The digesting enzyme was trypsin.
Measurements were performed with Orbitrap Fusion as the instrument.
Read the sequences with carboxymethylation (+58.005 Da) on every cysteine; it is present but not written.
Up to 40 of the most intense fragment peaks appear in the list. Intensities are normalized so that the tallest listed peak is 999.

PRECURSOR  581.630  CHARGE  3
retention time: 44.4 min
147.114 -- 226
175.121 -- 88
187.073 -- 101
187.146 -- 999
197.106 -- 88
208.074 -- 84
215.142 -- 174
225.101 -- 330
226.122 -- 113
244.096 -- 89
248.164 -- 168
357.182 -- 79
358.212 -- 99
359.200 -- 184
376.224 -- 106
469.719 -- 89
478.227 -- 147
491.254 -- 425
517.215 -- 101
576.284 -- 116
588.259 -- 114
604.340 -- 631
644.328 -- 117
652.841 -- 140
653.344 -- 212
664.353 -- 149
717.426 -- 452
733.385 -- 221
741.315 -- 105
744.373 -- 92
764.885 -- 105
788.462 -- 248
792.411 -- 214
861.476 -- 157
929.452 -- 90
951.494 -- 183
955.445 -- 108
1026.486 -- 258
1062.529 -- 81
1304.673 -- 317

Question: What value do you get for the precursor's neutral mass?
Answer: M = (m/z − 1.00728) × 3 = 1741.868 Da.

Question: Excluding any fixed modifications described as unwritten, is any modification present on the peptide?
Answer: Yes; dioxidation on M8.

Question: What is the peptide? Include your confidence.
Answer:
1) TLSHPQQM[+31.9898]ALLDQTK | fairly high, 90%

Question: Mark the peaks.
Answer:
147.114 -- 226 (y1)
175.121 -- 88 (?)
187.073 -- 101 (?)
187.146 -- 999 (a2)
197.106 -- 88 (internal-SH-CO)
208.074 -- 84 (?)
215.142 -- 174 (b2)
225.101 -- 330 (internal-SH)
226.122 -- 113 (internal-PQ)
244.096 -- 89 (internal-DQ)
248.164 -- 168 (y2)
357.182 -- 79 (internal-LDQ)
358.212 -- 99 (y3-H2O)
359.200 -- 184 (y3-NH3)
376.224 -- 106 (y3)
469.719 -- 89 (b8-NH3(2+))
478.227 -- 147 (b8(2+))
491.254 -- 425 (y4)
517.215 -- 101 (internal-PQQM[+31.9898])
576.284 -- 116 (?)
588.259 -- 114 (?)
604.340 -- 631 (y5)
644.328 -- 117 (y11-NH3(2+))
652.841 -- 140 (y11(2+))
653.344 -- 212 (y11(2+) 13C)
664.353 -- 149 (b6)
717.426 -- 452 (y6)
733.385 -- 221 (?)
741.315 -- 105 (?)
744.373 -- 92 (?)
764.885 -- 105 (y13(2+))
788.462 -- 248 (y7)
792.411 -- 214 (b7)
861.476 -- 157 (?)
929.452 -- 90 (?)
951.494 -- 183 (y8)
955.445 -- 108 (b8)
1026.486 -- 258 (b9)
1062.529 -- 81 (y9-NH3)
1304.673 -- 317 (y11)

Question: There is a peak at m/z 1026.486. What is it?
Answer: m/z 1026.486 is identified as b9, representing the first 9 residues (TLSHPQQMA), charge 1+.

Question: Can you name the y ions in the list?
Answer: y1, y2, y3, y4, y5, y6, y7, y8, y11 and y13.